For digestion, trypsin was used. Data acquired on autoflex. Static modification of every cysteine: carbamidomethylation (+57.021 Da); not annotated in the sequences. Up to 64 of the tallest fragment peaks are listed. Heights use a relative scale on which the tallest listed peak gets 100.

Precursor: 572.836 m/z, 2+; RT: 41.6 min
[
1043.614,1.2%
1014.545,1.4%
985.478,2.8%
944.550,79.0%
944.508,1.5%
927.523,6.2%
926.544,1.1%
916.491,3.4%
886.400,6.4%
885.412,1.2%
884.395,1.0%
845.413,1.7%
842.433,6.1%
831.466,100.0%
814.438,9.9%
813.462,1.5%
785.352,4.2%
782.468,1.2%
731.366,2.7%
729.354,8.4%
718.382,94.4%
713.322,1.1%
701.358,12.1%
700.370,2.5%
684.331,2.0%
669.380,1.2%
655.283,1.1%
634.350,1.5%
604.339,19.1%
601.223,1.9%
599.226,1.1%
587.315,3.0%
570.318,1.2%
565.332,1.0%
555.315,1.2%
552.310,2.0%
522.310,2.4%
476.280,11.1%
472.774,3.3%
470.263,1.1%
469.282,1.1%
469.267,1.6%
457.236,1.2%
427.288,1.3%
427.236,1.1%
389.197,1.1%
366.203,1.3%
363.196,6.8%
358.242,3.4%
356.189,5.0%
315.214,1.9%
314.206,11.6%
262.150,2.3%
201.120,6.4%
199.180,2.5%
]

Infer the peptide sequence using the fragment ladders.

The precursor sits at m/z 572.836 with charge 2+, so the neutral mass is 1143.657 Da.

Starting from water plus a proton (19.018), the y series reads from the C-terminus:
y2 262.150: +243.132 = a gap (could be D + K, or R + S, in either order)
y3 363.196: +101.046 = T
y4 476.280: +113.084 = L/I
y5 604.339: +128.059 = Q
y6 718.382: +114.043 = N
y7 831.466: +113.084 = L/I
y8 944.550: +113.084 = L/I
y9 1043.614: +99.064 = V
From the final y ion to the whole peptide (MH+): 101.05 = T

Here is the b series, read from the N-terminus and starting from a proton (1.007):
b2 201.120: +200.113 = a gap (could be L/I + S, or T + V, in either order)
b3 314.206: +113.086 = L/I
b4 427.288: +113.082 = L/I
b6 669.380: +242.092 = a gap (could be N + Q, in either order)
b7 782.468: +113.088 = L/I
Last b -> MH+ - H2O (whole peptide): 344.19 = a gap that this step does not resolve

Together the steps give TVLLNQLT[243.132 Da], with each open stretch written as its mass. L is written for L/I.

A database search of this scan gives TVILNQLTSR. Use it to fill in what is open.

SR accounts for the 243.132 gap (calc. 243.133).
The whole peptide comes to 1143.661 Da, against 1143.657 measured.

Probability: 99%
What each peak is:
y2	262.15
y3	363.20
y4	476.28
y5	604.34
y6	718.38
y7	831.47
y8	944.55
y8²⁺	472.77
y9	1043.61
y9²⁺	522.31
b2	201.12
b3	314.21
b4	427.29
b6	669.38
b7	782.47
y5-NH3	587.32
y6-H2O	700.37
y6-NH3	701.36
y7-H2O	813.46
y7-NH3	814.44
y8-H2O	926.54
y8-NH3	927.52
internal LNQ	356.19
internal NQLT	457.24